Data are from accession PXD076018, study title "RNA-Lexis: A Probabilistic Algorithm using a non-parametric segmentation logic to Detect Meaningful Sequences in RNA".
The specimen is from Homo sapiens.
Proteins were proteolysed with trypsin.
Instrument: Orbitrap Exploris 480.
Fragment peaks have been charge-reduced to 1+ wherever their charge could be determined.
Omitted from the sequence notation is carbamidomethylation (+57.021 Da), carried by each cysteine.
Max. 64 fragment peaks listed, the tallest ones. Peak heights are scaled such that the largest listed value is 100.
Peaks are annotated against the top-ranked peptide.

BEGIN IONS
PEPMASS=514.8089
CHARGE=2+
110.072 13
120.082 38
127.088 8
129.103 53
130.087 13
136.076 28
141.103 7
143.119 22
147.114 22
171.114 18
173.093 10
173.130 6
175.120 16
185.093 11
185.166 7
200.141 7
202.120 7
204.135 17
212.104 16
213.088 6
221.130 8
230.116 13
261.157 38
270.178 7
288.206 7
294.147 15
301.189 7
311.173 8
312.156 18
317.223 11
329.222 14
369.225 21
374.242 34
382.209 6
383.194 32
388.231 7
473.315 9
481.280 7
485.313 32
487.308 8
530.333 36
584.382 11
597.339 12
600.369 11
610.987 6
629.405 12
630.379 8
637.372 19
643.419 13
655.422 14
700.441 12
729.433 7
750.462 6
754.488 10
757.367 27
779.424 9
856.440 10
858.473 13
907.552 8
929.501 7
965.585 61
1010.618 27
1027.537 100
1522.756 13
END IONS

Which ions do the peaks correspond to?
261.157: y2 +KN, 374.242: y3 +I, 473.315: y4 +V, 530.333: y5 +G, 629.405: y6 +V, 700.441: y7 +A, 230.116: b2 +QT, 212.104: b2-H2O, 213.088: b2-NH3, 311.173: b3-H2O, 312.156: b3-NH3, 382.209: b4-H2O, 383.194: b4-NH3, 481.280: b5-H2O, 637.372: b7-H2O, 750.462: b8-H2O, 202.120: a2, 301.189: a3

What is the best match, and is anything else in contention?
QTVAVGVIKN (99%)

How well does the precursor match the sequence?
Calculated m/z 514.8086 implies an error of +0.6 ppm.

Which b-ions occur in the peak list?
b2.

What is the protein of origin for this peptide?
Elongation factor 1-alpha 2 (EEF1A2, Q05639), residues 431 to 440.

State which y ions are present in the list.
y2, y3, y4, y5, y6 and y7.